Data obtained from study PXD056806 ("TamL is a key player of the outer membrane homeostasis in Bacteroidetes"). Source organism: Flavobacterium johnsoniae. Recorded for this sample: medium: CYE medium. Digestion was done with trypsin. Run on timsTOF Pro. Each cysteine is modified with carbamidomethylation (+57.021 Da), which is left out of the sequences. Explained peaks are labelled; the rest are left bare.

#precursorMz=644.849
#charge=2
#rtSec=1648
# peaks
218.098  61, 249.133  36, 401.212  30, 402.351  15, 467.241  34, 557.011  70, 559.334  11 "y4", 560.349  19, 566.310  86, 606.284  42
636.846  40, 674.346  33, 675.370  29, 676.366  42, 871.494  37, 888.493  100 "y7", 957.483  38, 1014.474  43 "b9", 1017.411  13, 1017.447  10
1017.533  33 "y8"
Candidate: GTIETLDFHKK
Estimated confidence: fairly confident, 90%
Alternative assignments: n/a
PTMs: none; Molecular formula: C58H93N15O18; Matched intensity: 23%; Backbone bonds with an ion: 4 of 10; Protein: Candidate polysaccharide-forming beta-glycosyltransferase Glycosyltransferase family 2 (Fjoh_3921, A5FCY6); Organism: Flavobacterium johnsoniae; Precursor neutral mass: 1287.683 Da; Residues whose order the peaks leave open: G1-I3, T5-D7, F8-H9